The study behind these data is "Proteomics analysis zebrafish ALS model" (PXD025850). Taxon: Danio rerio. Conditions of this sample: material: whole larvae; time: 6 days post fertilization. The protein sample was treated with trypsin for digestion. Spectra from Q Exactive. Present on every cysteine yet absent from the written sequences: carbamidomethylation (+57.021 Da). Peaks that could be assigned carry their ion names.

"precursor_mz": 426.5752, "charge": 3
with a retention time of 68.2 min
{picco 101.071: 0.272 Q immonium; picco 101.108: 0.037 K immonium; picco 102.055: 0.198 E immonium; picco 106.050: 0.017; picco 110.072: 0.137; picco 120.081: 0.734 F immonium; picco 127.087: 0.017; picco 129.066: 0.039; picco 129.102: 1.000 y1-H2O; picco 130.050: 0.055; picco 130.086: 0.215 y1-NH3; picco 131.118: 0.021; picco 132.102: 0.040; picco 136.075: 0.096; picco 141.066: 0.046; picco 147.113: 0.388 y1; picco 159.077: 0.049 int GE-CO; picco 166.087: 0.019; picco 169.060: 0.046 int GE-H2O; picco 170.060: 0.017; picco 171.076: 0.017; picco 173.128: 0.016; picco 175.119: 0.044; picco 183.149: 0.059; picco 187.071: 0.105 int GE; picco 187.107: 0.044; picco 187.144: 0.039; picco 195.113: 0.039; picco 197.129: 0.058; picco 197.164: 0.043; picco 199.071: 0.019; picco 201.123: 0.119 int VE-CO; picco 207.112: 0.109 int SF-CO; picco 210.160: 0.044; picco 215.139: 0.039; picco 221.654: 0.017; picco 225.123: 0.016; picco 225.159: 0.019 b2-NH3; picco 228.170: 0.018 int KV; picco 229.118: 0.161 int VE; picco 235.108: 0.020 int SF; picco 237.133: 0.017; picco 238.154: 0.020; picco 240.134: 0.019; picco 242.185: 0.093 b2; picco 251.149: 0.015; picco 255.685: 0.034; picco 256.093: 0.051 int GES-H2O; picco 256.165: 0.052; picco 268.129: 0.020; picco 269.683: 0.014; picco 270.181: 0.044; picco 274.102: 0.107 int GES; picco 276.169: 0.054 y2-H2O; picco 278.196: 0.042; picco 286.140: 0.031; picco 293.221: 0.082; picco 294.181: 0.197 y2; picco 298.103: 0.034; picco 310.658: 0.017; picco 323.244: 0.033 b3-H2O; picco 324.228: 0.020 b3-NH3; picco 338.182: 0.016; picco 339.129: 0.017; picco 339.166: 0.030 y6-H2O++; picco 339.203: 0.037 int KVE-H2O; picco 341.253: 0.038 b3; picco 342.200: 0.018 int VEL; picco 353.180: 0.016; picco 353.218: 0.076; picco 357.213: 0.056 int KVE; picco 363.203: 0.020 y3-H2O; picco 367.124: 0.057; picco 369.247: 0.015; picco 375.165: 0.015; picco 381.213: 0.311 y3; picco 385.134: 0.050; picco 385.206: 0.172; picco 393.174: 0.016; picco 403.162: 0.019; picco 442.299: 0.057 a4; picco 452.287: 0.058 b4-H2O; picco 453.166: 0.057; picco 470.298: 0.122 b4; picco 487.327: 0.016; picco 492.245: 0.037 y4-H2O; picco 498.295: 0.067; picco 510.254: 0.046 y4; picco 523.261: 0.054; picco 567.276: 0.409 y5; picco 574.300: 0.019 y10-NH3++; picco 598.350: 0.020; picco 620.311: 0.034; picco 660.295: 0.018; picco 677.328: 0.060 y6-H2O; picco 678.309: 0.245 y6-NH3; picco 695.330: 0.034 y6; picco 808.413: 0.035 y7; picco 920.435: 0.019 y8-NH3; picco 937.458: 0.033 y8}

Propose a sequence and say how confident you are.
1. IKVELQGESFK (0.99)